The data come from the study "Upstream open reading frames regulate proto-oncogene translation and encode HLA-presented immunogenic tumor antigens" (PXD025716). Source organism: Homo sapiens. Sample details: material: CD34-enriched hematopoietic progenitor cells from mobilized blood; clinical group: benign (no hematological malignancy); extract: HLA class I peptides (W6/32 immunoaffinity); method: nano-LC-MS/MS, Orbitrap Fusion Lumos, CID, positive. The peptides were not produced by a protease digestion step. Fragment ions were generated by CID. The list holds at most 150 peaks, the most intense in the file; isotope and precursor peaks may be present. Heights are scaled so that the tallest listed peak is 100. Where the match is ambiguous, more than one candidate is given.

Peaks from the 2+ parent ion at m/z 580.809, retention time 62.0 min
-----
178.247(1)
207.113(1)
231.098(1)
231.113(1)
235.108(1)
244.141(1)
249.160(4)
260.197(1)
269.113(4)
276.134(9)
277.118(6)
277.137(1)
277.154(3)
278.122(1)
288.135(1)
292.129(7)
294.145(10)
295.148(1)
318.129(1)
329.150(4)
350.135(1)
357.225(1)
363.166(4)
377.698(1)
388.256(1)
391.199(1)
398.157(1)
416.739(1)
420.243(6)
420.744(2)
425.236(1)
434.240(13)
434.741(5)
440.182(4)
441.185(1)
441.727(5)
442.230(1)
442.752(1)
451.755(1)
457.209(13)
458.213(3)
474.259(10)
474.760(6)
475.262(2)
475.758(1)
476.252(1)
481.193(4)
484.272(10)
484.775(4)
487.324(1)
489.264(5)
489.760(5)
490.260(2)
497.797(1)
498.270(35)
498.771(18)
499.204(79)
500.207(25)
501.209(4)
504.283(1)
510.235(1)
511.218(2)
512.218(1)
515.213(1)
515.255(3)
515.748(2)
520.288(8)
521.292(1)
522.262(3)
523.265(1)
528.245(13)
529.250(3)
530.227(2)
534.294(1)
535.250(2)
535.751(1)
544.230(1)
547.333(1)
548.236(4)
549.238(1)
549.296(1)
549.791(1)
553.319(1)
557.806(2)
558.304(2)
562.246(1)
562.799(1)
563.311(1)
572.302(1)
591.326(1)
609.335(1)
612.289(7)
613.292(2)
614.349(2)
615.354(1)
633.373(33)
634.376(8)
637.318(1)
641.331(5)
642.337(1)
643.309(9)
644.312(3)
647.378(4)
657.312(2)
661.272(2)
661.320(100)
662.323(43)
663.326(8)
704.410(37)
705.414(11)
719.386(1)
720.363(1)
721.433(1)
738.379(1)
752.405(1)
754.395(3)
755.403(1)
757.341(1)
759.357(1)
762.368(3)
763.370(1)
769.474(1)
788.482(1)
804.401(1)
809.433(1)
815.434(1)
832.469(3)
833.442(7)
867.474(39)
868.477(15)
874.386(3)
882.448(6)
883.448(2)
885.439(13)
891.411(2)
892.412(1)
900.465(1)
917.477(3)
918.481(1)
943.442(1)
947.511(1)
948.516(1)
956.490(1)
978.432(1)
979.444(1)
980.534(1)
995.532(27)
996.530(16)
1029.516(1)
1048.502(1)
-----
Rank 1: SRLYIAYQF (firm, 99%)
Modifications: none; Theoretical neutral mass: 1159.6026 Da; Share of listed intensity explained: 45%; Bond coverage: 7 of 8; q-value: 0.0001; Protein's organism: Homo sapiens; Order not shown by the fragments: S1-R2
What each peak is: int AY-CO at 207.113; int AY at 235.108; b2 at 244.141; int LY-CO at 249.160; y2-H2O at 276.134; y2-NH3 at 277.118; y2-H2O isotope at 277.137; int LY at 277.154; y2-NH3 isotope at 278.122; int YQ at 292.129; y2 at 294.145; y2 isotope at 295.148; b3 at 357.225; int AYQ at 363.166; b7-H2O^2+ at 425.236; b7^2+ at 434.240; b7^2+ isotope at 434.741; y3-NH3 at 440.182; y3-NH3 isotope at 441.185; y3 at 457.209; y3 isotope at 458.213; int IAYQ at 476.252; b8-H2O^2+ at 489.264; b8-NH3^2+ at 489.760; b8-NH3^2+ isotope at 490.260; b8^2+ at 498.270; b8^2+ isotope at 498.771; y4-H2O at 510.235; y4-NH3 at 511.218; y4-NH3 isotope at 512.218; b4 at 520.288; b4 isotope at 521.292; y4 at 528.245; y4 isotope at 529.250; parent-NH3^2+ at 572.302; b5 at 633.373; b5 isotope at 634.376; y5 at 641.331; y5 isotope at 642.337; b6 at 704.410; b6 isotope at 705.414; y6 at 804.401; b7 at 867.474; b7 isotope at 868.477; y7 at 917.477; y7 isotope at 918.481; b8 at 995.532; b8 isotope at 996.530
Probably mixed in: SEPSFITESY, charge 2, m/z 580.26; its peaks: y2 at 269.113; y3 at 398.157; y4 at 499.204; b5 at 548.236; y5 at 612.289; b6 at 661.320; y6 at 759.357; b7 at 762.368; b8 at 891.411; y8 at 943.442